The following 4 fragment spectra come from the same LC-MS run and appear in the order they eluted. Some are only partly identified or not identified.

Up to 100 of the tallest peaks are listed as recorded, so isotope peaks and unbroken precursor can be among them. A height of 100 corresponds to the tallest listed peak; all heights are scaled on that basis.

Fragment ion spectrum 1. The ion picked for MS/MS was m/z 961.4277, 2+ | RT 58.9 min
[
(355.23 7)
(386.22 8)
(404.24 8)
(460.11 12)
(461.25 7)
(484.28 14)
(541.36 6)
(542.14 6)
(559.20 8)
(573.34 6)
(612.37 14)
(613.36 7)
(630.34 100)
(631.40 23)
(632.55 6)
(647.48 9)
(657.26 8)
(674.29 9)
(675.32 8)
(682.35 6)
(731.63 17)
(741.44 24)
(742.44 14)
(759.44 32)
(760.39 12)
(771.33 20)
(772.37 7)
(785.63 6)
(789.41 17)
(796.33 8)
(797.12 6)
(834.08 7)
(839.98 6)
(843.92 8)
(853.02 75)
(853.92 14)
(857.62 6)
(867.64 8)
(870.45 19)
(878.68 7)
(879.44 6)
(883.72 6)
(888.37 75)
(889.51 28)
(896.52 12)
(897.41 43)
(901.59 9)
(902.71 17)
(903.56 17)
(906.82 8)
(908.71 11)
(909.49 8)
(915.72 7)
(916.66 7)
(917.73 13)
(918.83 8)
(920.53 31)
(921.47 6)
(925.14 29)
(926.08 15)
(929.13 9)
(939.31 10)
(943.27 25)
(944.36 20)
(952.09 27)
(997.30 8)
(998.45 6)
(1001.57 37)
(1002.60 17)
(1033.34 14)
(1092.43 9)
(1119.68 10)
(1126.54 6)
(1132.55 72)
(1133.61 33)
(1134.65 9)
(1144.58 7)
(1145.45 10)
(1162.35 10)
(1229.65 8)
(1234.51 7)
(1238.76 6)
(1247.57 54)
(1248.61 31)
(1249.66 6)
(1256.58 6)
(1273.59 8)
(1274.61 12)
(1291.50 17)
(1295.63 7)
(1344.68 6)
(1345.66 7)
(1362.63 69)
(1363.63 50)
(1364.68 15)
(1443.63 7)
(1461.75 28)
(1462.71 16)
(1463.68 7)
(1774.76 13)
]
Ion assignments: 404.24 is y3 | 630.34 is y5 | 759.44 is y6 | 888.37 is y7 | 1001.57 is y8 | 1132.55 is y9 | 1247.57 is y10 | 1362.63 is y11 | 1461.75 is y12 | 731.63 is y12^2+ | 853.02 is y14^2+ | 917.73 is y15^2+ | 460.11 is b4 | 559.20 is b5 | 674.29 is b6 | 789.41 is b7 | 920.53 is b8 | 1033.34 is b9 | 1162.35 is b10 | 1291.50 is b11 | 1774.76 is b15 | 386.22 is y3-H2O | 612.37 is y5-H2O | 741.44 is y6-H2O | 870.45 is y7-H2O | 1229.65 is y10-H2O | 1344.68 is y11-H2O | 1345.66 is y11-NH3 | 1443.63 is y12-H2O | 843.92 is y14-H2O^2+ | 541.36 is b5-H2O | 657.26 is b6-NH3 | 771.33 is b7-H2O | 1144.58 is b10-H2O | 1145.45 is b10-NH3 | 1273.59 is b11-H2O | 952.09 is prec-H2O^2+ | 631.40 is y5 M+1 | 742.44 is y6-H2O M+1 | 760.39 is y6 M+1 | 889.51 is y7 M+1 | 921.47 is b8 M+1 | 1002.60 is y8 M+1 | 1133.61 is y9 M+1 | 1248.61 is y10 M+1 | 1363.63 is y11 M+1 | 1462.71 is y12 M+1
Candidate: SENEVDDMIEEPEKEK selected as M+1 (0.99)

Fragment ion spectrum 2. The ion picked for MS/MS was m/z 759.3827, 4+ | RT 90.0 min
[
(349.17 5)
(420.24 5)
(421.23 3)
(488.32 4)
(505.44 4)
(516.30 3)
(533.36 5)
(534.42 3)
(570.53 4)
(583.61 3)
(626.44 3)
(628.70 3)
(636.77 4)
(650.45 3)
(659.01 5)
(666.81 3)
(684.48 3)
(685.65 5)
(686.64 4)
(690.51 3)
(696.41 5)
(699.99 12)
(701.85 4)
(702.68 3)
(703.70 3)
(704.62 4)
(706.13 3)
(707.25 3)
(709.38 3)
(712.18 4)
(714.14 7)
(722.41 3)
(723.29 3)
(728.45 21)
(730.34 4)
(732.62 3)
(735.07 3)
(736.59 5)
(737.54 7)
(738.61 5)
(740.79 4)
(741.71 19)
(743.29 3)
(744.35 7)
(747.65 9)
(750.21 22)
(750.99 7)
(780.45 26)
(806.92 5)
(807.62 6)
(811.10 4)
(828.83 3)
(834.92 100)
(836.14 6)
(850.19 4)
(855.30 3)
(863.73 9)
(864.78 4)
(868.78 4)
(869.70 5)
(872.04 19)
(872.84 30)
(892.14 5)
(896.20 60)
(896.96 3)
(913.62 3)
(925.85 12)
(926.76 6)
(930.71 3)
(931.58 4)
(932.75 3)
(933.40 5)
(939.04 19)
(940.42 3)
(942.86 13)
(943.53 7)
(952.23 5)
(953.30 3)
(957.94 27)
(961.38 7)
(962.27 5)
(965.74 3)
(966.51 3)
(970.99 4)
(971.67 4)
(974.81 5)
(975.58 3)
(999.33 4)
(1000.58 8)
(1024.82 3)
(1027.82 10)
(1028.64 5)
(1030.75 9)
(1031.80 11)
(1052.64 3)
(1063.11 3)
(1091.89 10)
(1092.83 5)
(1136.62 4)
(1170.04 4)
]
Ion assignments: 1000.58 is y8 | 942.86 is y16^2+ | 1027.82 is y18^2+ | 1091.89 is y20^2+ | 728.45 is y20^3+ | 780.45 is y22^3+ | 834.92 is y23^3+ | 872.84 is y24^3+ | 939.04 is y26^3+ | 349.17 is b3 | 420.24 is b4 | 533.36 is b5 | 696.41 is b6 | 896.20 is y25^3+ or b18^2+
Candidate: YGQAIYGVGAGITIDSKPKDEVN[+0.9840]EFYAK (0.65)

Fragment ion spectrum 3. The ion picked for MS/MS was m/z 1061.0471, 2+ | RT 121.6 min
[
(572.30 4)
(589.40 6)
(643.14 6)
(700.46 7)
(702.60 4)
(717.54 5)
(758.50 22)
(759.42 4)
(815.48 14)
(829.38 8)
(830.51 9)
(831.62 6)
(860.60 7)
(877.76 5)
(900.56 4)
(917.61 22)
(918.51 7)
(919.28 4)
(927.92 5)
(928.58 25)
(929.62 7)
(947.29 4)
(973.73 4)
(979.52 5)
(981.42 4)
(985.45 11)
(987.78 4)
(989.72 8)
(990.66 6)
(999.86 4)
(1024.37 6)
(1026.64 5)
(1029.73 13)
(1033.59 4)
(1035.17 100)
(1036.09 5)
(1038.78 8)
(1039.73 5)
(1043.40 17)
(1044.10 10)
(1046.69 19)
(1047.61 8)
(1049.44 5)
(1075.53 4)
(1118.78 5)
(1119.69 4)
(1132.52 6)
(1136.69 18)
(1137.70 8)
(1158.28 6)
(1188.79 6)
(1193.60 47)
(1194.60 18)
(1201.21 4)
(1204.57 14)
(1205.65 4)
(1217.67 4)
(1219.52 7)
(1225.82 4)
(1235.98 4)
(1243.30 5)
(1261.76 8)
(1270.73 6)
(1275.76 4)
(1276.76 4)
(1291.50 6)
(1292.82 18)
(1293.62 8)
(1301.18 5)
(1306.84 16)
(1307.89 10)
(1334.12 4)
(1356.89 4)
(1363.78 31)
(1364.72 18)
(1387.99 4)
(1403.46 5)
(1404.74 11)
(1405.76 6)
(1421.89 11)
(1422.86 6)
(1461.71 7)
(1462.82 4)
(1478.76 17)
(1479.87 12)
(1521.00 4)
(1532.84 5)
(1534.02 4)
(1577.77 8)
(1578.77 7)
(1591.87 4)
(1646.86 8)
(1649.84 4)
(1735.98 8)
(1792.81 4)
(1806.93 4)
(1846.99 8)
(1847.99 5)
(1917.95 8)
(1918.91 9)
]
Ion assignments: no ion series assigned
Candidate: unassigned

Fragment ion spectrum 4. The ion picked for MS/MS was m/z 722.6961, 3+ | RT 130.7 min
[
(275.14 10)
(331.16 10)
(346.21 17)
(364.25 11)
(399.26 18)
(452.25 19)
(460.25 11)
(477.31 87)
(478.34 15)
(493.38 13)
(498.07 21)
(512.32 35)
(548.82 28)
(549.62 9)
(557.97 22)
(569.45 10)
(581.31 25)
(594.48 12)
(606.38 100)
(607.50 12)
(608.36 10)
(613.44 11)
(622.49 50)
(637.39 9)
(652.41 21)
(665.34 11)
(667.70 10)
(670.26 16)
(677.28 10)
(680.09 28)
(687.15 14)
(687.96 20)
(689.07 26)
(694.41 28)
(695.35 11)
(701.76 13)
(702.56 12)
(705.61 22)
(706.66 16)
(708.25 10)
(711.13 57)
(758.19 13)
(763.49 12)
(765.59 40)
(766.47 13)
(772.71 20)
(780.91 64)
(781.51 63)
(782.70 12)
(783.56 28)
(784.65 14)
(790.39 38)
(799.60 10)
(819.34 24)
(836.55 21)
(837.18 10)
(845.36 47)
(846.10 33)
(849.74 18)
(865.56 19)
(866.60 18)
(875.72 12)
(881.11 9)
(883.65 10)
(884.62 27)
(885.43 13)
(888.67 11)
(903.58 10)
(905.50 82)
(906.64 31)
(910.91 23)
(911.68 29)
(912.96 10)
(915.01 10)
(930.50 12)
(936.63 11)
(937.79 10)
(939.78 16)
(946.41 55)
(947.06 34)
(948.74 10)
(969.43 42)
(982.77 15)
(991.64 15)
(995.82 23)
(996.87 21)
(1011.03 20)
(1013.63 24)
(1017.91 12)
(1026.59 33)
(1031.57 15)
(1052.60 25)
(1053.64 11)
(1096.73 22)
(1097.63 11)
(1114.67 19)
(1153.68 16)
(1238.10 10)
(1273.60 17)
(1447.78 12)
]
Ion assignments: 275.14 is y2 | 346.21 is y3 | 477.31 is y4 | 606.38 is y5 | 790.39 is y7 | 905.50 is y8 | 1052.60 is y9 | 1153.68 is y10 | 799.60 is y14^2+ | 948.74 is y17^2+ | 399.26 is b3 | 512.32 is b4 | 569.45 is b5 | 783.56 is b7 | 1013.63 is b9 | 1114.67 is b10 | 557.97 is b10^2+ | 689.07 is b12^2+ | 1447.78 is b13 | 780.91 is b14^2+ | 845.36 is b15^2+ | 910.91 is b16^2+ | 946.41 is b17^2+ | 460.25 is y4-NH3 | 652.41 is b6-H2O | 622.49 is b11-H2O^2+ | 680.09 is b12-H2O^2+ | 884.62 is y16^2+ or b8 | 478.34 is y4 M+1 | 607.50 is y5 M+1 | 784.65 is b7 M+1 | 906.64 is y8 M+1 | 1053.64 is y9 M+1
Candidate: [+57.0215]-VNQIGTLTETFDAIEMAQK (0.75)

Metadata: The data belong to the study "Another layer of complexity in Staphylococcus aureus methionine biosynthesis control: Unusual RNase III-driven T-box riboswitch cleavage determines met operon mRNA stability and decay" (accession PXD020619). Material from Staphylococcus aureus subsp. aureus str. Newman was analysed. The sample: strain: Newman; material: cells; medium: chemically defined medium without methionine; treatment: methionine addition after methionine deprivation; dose: 10 mM methionine; time: 240 min after methionine addition; method: Orbitrap Elite, label-free. Protease used: trypsin. For these spectra the fragmentation method was CID. Fragment m/z values are accurate only to about 0.5.